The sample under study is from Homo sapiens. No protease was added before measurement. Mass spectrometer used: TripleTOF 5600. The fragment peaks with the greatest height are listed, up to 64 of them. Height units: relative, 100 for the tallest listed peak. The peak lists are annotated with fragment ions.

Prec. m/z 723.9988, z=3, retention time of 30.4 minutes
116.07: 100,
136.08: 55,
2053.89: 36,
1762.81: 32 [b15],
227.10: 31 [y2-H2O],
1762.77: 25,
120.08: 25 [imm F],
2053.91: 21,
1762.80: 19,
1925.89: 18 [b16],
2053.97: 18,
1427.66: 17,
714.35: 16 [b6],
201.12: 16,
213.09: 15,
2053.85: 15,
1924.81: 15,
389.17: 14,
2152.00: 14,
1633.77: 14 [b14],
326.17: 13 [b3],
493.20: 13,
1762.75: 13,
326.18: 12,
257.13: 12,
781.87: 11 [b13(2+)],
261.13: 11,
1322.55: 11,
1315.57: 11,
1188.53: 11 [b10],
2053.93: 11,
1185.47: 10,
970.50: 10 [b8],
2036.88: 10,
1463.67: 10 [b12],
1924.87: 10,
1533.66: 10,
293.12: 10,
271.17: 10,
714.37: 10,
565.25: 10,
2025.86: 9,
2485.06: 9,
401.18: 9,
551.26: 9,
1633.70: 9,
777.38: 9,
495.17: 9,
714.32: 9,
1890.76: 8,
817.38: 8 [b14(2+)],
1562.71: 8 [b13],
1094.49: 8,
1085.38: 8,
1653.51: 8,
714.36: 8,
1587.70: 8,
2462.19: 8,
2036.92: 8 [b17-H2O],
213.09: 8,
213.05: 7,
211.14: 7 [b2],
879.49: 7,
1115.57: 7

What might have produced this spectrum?
LPDPYQKQCDQFVAEYEP (99%)

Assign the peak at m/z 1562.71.
At m/z 1562.71 the ion is b13, which denotes the first 13 residues (LPDPYQKQCDQFV), charge 1+.